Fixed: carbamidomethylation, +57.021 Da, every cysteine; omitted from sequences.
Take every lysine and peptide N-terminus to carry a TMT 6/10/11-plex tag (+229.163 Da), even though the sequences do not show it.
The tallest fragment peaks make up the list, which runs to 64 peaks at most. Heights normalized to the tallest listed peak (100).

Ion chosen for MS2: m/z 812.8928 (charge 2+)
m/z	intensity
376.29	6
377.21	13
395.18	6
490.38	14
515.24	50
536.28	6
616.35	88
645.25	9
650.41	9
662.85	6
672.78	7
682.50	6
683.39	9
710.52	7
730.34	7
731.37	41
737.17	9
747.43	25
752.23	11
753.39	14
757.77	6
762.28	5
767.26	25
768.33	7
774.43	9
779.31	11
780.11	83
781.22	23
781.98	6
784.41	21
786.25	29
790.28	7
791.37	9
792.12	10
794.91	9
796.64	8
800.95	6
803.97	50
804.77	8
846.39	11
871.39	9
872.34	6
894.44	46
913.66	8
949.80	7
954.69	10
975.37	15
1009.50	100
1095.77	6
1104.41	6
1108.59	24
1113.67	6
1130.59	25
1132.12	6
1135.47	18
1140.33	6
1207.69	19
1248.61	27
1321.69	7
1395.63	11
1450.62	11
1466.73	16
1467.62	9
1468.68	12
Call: FLCEDDVVNER
Assignment confidence: 99%
Close rivals: none found
Modifications: only the fixed ones
Formula: C66[13C]4H110N17[15N]O24S
Mass error: -3.4 ppm
Share of listed intensity explained: 46%
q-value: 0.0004
Protein: Ubiquitin-like modifier activating enzyme 6 (Uba6, A0ABK0LTY5)
Residues: 370-380
Measured neutral mass: 1623.771 Da
Assigned peaks:
377.21: b1+
490.38: b2+
616.35: y5+
650.41: b3+
731.37: y6+
779.31: b4+
803.97: precursor-H2O++
846.39: y7+
894.44: b5+
975.37: y8+
1009.50: b6+
1108.59: b7+
1135.47: y9+
1207.69: b8+
1248.61: y10+
1321.69: b9+
1450.62: b10+

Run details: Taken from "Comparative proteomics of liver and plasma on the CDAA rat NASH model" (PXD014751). The sample originates from Rattus norvegicus. Conditions of this sample: strain: Han Wistar (RjHan:WI); time: 12 weeks on diet; diet: CDAA and CSAA animals mixed in one TMT plex. The digestion used trypsin. Setup: Orbitrap Fusion Lumos, CID. Fragment tolerance: 0.5 m/z.